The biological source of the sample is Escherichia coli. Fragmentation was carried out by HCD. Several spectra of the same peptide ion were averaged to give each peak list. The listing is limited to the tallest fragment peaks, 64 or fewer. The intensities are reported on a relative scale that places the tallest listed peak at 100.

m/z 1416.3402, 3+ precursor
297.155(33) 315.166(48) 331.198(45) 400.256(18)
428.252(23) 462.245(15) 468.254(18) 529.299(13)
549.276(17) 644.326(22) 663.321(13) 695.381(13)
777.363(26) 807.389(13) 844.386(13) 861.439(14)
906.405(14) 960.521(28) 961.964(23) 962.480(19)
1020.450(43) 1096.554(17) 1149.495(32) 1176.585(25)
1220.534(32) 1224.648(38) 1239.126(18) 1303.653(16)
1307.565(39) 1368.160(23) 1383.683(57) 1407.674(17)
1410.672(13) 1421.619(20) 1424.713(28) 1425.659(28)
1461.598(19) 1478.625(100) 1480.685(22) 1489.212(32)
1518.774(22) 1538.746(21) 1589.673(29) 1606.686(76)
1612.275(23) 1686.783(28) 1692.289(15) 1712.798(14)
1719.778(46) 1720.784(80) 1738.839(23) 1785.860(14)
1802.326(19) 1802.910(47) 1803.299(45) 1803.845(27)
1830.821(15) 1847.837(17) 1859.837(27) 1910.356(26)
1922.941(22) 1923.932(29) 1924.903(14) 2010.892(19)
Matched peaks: b(3)-18 = 297.155, b(3) = 315.166, y(3) = 331.198, a(4) = 400.256, b(4) = 428.252, NIHP internal = 462.245, y(4) = 468.254, b(5) = 529.299, b(6) = 644.326, y(6) = 695.381, b(7) = 807.389, y(16)(2+) = 961.964, y(16)(2+) 13C = 962.480, y(19)(2+) = 1096.554, y(10) = 1224.648, y(22)(2+) = 1239.126, y(23)(2+) = 1303.653, y(24)(2+) = 1368.160, precursor-17(3+) = 1410.672, y(25)(2+) = 1424.713, y(26)-17(2+) = 1480.685, y(26)(2+) = 1489.212, y(27)(2+) = 1538.746, y(28)(2+) = 1612.275, y(14) = 1686.783, y(29)(2+) = 1692.289, b(30)(2+) = 1712.798, y(30)(2+) = 1720.784, y(15) = 1785.860, y(31)(2+) = 1802.326, y(32)(2+) = 1859.837, y(33)(2+) = 1910.356, y(16) = 1922.941, y(16) 13C = 1923.932
Best hit: VTNLTDYGC(cam)FVEIEEGVEGLVHVSEMDWTNKNIHPSK
Estimated confidence: 0.99
Molecular formula: C186H284N48O62S2 | Explained intensity: 47% | Protein: Small ribosomal subunit protein bS1 (rpsA, P0AG67) | Order not shown by the fragments: V1-N3, G16-E18, G19-V21, S24-D27, W28-N30, N32-I33, P35-K37